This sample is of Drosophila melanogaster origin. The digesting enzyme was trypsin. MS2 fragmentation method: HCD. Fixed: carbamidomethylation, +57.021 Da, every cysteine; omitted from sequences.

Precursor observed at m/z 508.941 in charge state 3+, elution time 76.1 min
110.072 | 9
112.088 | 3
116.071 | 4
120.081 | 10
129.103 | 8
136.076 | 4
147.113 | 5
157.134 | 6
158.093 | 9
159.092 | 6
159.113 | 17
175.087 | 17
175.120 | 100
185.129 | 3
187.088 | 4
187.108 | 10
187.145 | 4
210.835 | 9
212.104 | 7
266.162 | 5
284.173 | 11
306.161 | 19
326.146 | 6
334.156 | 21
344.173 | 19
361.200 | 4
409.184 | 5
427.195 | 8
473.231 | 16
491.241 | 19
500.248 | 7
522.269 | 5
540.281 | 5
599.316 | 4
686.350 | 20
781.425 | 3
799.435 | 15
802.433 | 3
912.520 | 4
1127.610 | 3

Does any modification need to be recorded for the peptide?
None to report.

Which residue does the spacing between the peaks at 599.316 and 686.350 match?
The separation is 87.034, consistent with serine (S) at residue mass 87.032.

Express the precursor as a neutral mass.
Subtract 1.00728 from the m/z and multiply the result by 3: 1523.801 Da.

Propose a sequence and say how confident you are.
VSPNNTIISVTDHK (99%)

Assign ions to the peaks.
110.07 imm. H | 129.10 y(1)-H2O | 147.11 y(1) | 159.11 a(2) | 187.11 b(2) | 266.16 y(2)-H2O | 284.17 y(2) | 326.15 internal PNN | 427.20 internal PNNT | 500.25 y(4) | 540.28 internal PNNTI | 599.32 y(5) | 686.35 y(6) | 781.43 y(7)-H2O | 799.44 y(7) | 912.52 y(8) | 1127.61 y(10)

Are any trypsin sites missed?
The peptide contains none.